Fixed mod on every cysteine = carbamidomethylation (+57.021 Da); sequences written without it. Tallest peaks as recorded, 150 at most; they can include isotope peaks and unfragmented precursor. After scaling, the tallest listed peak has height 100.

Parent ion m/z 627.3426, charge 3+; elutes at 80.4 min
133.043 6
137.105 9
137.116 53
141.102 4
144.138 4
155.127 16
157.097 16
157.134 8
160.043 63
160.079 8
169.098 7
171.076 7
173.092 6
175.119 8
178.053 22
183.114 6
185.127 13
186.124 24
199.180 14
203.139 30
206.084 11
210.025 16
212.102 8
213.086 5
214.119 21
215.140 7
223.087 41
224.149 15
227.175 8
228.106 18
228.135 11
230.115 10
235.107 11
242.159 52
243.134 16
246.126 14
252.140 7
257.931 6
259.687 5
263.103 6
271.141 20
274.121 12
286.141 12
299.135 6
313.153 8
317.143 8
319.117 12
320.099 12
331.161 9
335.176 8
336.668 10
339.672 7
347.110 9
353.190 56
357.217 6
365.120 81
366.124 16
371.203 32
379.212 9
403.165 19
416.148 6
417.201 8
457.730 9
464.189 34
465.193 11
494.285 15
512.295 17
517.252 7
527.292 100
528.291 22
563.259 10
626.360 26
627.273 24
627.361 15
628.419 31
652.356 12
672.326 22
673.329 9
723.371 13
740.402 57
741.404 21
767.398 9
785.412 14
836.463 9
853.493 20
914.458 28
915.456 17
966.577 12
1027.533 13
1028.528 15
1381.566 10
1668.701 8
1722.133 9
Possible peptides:
* FDK(+8.01)LCLELLNVGVESK(+8.01) (confident, 99%)
Molecular formula: C71[13C]12H138N16[15N]4O26S | Mass error: -1.9 ppm | Cleavages seen: 11 of 15 | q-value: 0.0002 | From protein: Eukaryotic translation initiation factor 4 gamma 2 (EIF4G2, P78344) | Residues: 93-108 | Precursor neutral mass: 1879.006 Da
Annotation:
155.127	y1 +K(+8.01)
242.159	y2 +S
371.203	y3 +E
527.292	y5 +GV
740.402	y7 +NV
853.493	y8 +L
966.577	y9 +L
263.103	b2 +FD
512.295	b4 +K(+8.01)L
672.326	b5 +C
336.668	b5^2
785.412	b6 +L
914.458	b7 +E
457.730	b7^2
1027.533	b8 +L
137.116	y1-18
224.149	y2-18
353.190	y3-18
723.371	y7-17
836.463	y8-17
494.285	b4-18
767.398	b6-18
235.107	a2
271.141	internal-NVG
286.141	internal-GVE
403.165	internal-CLE
133.043	C(cam) immonium
528.291	y5 isotope
673.329	b5 isotope
741.404	y7 isotope
915.456	b7 isotope
1028.528	b8 isotope

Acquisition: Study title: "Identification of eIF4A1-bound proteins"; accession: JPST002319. Species sampled: Homo sapiens. Proteolysis was carried out with trypsin. Instrument of acquisition: Q Exactive.